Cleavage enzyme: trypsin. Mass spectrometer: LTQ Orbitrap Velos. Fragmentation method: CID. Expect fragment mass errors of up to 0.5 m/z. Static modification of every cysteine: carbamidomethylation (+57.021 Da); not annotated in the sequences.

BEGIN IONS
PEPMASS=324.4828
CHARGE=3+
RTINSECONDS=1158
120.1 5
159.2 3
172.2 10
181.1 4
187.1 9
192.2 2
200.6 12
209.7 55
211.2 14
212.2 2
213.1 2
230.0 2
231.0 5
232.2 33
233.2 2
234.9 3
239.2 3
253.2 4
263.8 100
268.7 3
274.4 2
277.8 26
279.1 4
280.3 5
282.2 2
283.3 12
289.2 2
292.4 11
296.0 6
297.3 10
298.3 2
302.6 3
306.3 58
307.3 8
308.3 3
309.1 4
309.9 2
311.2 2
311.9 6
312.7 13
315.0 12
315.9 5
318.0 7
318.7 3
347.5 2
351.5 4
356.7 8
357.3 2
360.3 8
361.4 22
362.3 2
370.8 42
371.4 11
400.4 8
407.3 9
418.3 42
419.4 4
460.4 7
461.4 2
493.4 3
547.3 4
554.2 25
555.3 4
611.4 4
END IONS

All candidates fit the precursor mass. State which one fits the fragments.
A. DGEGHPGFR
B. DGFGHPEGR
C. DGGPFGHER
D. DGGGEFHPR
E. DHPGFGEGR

Selected: E, DHPGFGEGR.

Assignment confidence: confident
Assigned peaks: [(306.3, "b6 2+"), (209.7, "y4 2+"), (370.8, "b7 2+"), (418.3, "y4"), (232.2, "y2"), (277.8, "b5 2+"), (554.2, "b5"), (361.4, "y3"), (283.3, "y5 2+"), (297.3, "b6-H2O 2+"), (407.3, "b4"), (360.3, "y7 2+"), (311.9, "y6 2+"), (120.1, "F immonium"), (253.2, "b2"), (611.4, "b6"), (419.4, "y4 isotope"), (555.3, "b5 isotope"), (362.3, "y3 isotope")]